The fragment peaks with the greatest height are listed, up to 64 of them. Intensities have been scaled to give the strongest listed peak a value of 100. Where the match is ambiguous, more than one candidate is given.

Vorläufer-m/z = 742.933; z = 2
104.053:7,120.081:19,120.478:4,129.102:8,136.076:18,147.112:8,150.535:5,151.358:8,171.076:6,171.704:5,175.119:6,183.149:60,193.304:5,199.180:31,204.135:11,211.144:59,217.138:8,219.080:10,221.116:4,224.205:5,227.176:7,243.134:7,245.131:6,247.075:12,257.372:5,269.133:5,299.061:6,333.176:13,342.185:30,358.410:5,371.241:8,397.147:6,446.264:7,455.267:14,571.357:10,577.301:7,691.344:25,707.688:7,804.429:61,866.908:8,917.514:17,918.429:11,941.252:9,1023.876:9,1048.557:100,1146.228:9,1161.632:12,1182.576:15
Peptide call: LIPLMILNMLEGK (confident)
Chemical formula: C68H121N15O17S2; Theoretical neutral mass: 1483.8506 Da; Matched intensity: 70%; Backbone bonds with an ion: 11 of 12; Order taken from the database: none
Matched peaks: 147.112: y1; 204.135: y2; 333.176: y3; 446.264: y4; 577.301: y5; 691.344: y6; 804.429: y7; 917.514: y8; 1048.557: y9; 1161.632: y10; 227.176: b2; 129.102: y1-H2O; 199.180: a2; 183.149: IP-CO internal; 211.144: IP internal; 217.138: LM-CO internal; 243.134: LE internal; 245.131: LM internal; 342.185: PLM internal; 455.267: IPLM internal; 104.053: Imm-M

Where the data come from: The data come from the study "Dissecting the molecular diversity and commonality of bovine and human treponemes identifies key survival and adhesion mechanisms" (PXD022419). The sample: organism: Treponema phagedenis; material: cell pellet. Digestion: trypsin. Acquisition instrument: Q Exactive.